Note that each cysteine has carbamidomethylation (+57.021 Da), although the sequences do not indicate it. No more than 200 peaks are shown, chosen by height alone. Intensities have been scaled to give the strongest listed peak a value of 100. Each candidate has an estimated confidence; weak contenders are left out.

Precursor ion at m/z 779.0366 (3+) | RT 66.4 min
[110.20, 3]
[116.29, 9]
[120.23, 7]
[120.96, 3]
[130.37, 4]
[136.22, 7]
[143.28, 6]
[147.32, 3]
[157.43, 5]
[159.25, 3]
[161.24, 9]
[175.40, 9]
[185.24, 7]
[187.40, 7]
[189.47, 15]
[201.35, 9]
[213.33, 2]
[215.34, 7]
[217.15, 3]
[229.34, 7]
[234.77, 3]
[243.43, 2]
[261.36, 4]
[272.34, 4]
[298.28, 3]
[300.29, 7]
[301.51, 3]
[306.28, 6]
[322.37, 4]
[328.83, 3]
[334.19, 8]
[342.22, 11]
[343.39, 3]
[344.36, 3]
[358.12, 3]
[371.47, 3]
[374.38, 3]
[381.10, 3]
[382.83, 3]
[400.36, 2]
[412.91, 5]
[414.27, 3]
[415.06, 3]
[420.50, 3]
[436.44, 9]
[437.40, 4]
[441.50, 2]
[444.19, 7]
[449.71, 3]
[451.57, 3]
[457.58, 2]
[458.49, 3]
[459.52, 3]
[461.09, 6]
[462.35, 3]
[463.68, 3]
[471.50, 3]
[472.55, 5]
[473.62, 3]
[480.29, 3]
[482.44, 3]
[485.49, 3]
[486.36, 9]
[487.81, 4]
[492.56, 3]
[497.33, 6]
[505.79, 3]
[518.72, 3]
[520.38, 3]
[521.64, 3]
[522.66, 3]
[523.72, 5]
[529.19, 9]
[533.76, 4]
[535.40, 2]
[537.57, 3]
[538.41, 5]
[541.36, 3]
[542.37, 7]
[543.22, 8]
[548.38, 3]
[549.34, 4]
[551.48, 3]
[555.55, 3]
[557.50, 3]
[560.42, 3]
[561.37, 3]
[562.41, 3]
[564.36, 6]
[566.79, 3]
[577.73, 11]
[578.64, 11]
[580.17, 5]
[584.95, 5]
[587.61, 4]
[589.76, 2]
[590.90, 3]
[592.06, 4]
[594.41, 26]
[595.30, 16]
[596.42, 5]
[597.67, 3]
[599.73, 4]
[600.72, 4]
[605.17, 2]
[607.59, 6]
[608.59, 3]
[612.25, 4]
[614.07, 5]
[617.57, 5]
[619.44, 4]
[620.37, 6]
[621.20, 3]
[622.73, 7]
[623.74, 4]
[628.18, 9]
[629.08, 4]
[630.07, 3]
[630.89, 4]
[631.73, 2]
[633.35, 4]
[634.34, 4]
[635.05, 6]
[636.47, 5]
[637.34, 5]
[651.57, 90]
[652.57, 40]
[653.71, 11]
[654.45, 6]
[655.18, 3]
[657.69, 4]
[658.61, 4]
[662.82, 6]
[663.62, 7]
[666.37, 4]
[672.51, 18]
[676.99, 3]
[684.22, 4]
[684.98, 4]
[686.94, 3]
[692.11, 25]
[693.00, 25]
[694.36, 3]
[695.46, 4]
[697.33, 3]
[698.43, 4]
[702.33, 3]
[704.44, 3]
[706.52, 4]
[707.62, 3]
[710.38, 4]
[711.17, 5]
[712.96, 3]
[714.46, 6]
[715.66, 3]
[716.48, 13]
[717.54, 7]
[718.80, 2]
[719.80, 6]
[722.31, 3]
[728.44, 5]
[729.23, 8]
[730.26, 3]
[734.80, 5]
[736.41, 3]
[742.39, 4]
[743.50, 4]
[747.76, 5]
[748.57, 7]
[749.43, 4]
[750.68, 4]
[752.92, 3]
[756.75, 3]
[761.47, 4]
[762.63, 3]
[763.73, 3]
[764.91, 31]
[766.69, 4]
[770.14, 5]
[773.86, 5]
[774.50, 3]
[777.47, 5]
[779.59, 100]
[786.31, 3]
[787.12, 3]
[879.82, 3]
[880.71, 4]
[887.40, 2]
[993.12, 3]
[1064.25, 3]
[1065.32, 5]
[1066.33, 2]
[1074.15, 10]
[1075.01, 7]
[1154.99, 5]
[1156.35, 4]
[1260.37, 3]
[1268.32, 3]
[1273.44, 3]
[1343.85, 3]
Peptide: STPDGTEHGEFLALDLGGTN(deam)FR
Estimated confidence: 80%
Fragment assignments:
120.23	imm. F
161.24	a2
175.40	y1
189.47	b2
201.35	b4++
322.37	y2
458.49	b5
538.41	y4
748.57	y7-NH3
749.43	y7-NH3 13C
1074.15	y20++

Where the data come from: The sample under study is from Mus musculus. Conditions of this sample: material: retina; genotype: RhoP23H/WT heterozygous; health: retinitis pigmentosa model (autosomal dominant). Peptides were produced with trypsin as the protease. Spectra were acquired by HCD fragmentation; the instrument was Orbitrap Fusion Lumos. The fragment scans are low resolution (about ±0.5 m/z).